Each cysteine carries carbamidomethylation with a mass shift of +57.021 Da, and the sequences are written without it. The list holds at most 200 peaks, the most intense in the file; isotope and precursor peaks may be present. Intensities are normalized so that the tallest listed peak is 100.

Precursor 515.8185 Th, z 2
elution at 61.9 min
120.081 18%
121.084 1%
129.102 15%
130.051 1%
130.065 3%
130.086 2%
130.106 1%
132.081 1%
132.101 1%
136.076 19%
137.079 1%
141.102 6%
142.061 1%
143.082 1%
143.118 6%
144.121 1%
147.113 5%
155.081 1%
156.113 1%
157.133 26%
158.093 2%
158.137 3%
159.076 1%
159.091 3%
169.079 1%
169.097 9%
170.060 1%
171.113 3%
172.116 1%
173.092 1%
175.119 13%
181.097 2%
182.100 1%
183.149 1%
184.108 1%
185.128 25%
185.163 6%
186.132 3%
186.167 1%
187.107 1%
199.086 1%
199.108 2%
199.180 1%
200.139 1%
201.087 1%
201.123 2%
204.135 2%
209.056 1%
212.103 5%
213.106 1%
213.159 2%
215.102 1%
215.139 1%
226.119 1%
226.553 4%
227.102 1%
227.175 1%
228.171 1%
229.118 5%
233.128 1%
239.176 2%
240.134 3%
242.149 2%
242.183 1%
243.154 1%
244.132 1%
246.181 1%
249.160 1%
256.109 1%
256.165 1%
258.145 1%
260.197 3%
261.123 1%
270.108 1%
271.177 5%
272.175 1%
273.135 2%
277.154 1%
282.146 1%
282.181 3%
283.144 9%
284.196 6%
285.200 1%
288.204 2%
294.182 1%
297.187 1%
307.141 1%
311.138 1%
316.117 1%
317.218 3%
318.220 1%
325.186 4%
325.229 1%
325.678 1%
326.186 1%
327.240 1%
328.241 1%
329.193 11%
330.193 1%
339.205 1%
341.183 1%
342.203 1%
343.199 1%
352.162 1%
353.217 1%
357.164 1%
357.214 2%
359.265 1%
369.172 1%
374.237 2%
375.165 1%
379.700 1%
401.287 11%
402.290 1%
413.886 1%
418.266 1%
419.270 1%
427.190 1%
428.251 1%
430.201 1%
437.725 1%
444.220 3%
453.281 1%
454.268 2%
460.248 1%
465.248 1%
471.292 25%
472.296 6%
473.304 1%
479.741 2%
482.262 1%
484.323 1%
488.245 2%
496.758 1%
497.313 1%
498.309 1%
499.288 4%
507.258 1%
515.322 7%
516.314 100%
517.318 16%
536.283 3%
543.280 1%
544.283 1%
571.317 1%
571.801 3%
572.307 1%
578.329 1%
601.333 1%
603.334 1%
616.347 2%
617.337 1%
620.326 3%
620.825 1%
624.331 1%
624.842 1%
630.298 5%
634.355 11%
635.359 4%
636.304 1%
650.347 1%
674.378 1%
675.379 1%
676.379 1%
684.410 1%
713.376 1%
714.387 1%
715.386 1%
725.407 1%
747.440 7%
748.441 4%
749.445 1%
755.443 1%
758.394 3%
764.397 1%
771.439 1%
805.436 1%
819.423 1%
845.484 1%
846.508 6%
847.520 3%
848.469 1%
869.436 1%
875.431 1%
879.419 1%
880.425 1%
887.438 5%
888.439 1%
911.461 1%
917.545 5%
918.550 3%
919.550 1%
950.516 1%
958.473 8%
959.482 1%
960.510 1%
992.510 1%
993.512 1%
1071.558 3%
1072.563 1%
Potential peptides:
  IAVLYPNLK (prob. 99%)
Modified residues: none
Calculated mass: 1029.6223 Da
Precursor mass error: +0.2 ppm
Intensity explained: 32%
Bond coverage: 8 of 8
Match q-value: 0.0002
Order taken from the database: none
Marked peaks: [(129.102, "y1-18"), (130.086, "y1-17"), (136.076, "imm(Y)"), (137.079, "imm(Y)+i"), (147.113, "y1"), (157.133, "a2"), (158.137, "a2+i"), (185.128, "b2"), (186.132, "b2+i"), (260.197, "y2"), (284.196, "b3"), (285.200, "b3+i"), (325.186, "internal PNL"), (326.186, "internal PNL+i"), (357.214, "y3-17"), (374.237, "y3"), (375.165, "internal YPN"), (453.281, "y4-18"), (454.268, "y4-17"), (471.292, "y4"), (472.296, "y4+i"), (473.304, "y4+2i"), (634.355, "y5"), (635.359, "y5+i"), (747.440, "y6"), (748.441, "y6+i"), (749.445, "y6+2i"), (771.439, "b7"), (846.508, "y7"), (917.545, "y8"), (918.550, "y8+i"), (919.550, "y8+2i")]

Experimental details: The sample was prepared from Fervidobacterium pennivorans DSM 9078. Sample details: strain: DSM 9078; genome: CP003260. Protease used: trypsin. Spectrometer: Orbitrap Exploris 480.